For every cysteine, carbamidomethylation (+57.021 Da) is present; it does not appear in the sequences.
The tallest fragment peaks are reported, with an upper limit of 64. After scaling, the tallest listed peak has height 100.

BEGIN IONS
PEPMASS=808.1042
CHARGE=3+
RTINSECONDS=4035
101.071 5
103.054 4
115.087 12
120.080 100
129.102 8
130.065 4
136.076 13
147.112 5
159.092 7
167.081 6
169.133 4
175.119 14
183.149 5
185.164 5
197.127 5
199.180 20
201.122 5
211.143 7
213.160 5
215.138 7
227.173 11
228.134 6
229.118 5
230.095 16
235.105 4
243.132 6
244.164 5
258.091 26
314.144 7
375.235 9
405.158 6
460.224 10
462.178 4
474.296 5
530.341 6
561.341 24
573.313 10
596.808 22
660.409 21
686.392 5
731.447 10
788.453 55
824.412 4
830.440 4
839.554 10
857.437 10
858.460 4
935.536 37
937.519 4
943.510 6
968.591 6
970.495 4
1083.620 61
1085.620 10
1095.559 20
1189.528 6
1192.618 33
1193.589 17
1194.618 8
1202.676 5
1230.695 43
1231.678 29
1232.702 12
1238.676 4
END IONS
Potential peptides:
1. LIFRPLVEDFPCFGAVSVSLR, probability 99%
Modifications: only the fixed ones; Formula: C113H176N28O29S; Monoisotopic mass: 2421.2879 Da; Error: +1.2 ppm; Observed mass: 2421.291 Da
Peak labels: 120.080 [immonium F], 175.119 [y1], 183.149 [int(PL-CO)], 185.164 [int(LV-CO)], 199.180 [a2], 201.122 [int(SL)], 211.143 [int(PL)], 213.160 [int(LV)], 227.173 [b2], 228.134 [int(GAV)], 229.118 [int(VE)], 230.095 [int(PC-CO)], 258.091 [int(PC)], 375.235 [y3], 405.158 [int(FPC)], 462.178 [int(PCFG)], 474.296 [y4], 530.341 [b4], 561.341 [y5], 596.808 [y11^2], 660.409 [y6], 731.447 [y7], 788.453 [y8], 839.554 [b7], 935.536 [y9], 968.591 [b8], 1083.620 [b9], 1095.559 [y10], 1192.618 [y11], 1230.695 [b10]

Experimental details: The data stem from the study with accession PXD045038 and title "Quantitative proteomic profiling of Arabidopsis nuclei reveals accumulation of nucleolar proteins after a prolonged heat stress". The analysed material came from Arabidopsis thaliana. The study asks how heat stress changes the nuclear proteome of Arabidopsis seedlings. Nuclei were isolated from 15-day-old Col-0 seedlings at 22 °C, after 37 °C for 4 h or 24 h, and after 24 h recovery at 22 °C, with three biological replicates each, and analysed by label-free quantification. The sample: strain: Col-0; material: seedling nuclei; time: 15-day-old seedlings; medium: MS medium with 1% sucrose; extract: nuclear protein extract. Cleavage enzyme: trypsin. Analysis was carried out on Q Exactive Plus.